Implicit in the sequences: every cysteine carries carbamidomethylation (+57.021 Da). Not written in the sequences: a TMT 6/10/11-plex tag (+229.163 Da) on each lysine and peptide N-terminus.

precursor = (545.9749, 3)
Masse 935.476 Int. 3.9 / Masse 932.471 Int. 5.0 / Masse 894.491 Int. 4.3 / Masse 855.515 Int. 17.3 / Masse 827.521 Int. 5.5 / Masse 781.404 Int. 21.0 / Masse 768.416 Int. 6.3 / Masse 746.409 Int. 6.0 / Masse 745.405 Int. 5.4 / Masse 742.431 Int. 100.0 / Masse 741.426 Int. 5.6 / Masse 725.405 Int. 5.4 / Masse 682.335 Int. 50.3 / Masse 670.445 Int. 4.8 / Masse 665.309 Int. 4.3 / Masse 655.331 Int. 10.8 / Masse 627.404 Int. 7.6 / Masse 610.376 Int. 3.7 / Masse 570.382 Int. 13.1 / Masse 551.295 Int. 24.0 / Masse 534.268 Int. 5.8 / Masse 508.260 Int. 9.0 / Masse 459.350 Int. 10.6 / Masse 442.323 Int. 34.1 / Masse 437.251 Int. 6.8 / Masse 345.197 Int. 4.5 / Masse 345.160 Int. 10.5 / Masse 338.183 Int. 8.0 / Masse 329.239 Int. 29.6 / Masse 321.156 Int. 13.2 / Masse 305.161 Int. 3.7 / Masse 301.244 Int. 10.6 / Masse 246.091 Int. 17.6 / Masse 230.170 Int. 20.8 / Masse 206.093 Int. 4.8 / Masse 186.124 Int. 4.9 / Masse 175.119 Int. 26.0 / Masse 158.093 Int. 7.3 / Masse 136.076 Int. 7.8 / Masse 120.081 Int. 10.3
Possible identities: {"VLQGDLVMNVYR": "99%"}
Modified residues: only the fixed ones
Formula: C70[13C]4H123N18[15N]O20S
Calculated monoisotopic mass: 1634.9017 Da
Mass error: +0.7 ppm
Explained intensity: 83%
Protein: Fatty acid synthase (FASN, P49327)
Residues: 1496-1507
Neutral mass: 1634.903 Da
Order not shown by the fragments: none
Assigned peaks:
mz,ion
175.119,y1
338.183,y2
437.251,y3
551.295,y4
682.335,y5
781.404,y6
894.491,y7
329.239,b1
442.323,b2
570.382,b3
627.404,b4
742.431,b5
855.515,b6
158.093,y1-NH3
321.156,y2-NH3
534.268,y4-NH3
665.309,y5-NH3
610.376,b4-NH3
725.405,b5-NH3
301.244,a1
827.521,a6
246.091,int(MN)
345.160,int(VMN)
136.076,imm(Y)
230.170,cleaved tag

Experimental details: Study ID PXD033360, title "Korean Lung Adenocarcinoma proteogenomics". This one is from Homo sapiens. Sample details: material: lung tissue; clinical group: never-smoker lung adenocarcinoma without EGFR or ALK alteration; extract: tryptic peptides, high-pH reversed-phase fraction, global proteome; fraction: 12. The digest was prepared with trypsin. Acquisition details: instrument Q Exactive, fragmentation HCD.